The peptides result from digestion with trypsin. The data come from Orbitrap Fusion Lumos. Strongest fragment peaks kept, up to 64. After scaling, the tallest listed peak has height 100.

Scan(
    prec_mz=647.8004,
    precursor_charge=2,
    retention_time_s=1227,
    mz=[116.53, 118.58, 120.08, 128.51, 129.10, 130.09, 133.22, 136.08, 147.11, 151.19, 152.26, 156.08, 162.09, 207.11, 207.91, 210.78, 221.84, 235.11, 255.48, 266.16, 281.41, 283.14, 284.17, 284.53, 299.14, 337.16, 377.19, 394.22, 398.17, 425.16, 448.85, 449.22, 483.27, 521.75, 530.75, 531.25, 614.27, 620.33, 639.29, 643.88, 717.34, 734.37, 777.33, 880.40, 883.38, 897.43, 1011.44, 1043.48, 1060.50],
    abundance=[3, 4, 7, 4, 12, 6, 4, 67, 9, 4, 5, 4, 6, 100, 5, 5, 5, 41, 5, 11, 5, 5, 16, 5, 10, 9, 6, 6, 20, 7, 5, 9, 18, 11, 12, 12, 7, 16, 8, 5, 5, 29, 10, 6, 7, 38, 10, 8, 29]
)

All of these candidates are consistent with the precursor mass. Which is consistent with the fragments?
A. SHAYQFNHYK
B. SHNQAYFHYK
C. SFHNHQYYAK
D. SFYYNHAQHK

D, i.e. SFYYNHAQHK.

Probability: 0.99
Matched peaks:
120.08 → immonium F
129.10 → y1-H2O
130.09 → y1-NH3
136.08 → immonium Y
147.11 → y1
207.11 → a2
235.11 → b2
266.16 → y2-H2O
284.17 → y2
337.16 → internal-HAQ
394.22 → y3-H2O
398.17 → b3
449.22 → y7²⁺
483.27 → y4
530.75 → y8²⁺
531.25 → y8²⁺ 13C
620.33 → y5
639.29 → precursor-NH3²⁺
717.34 → y6-NH3
734.37 → y6
880.40 → y7-NH3
883.38 → b7
897.43 → y7
1011.44 → b8
1043.48 → y8-NH3
1060.50 → y8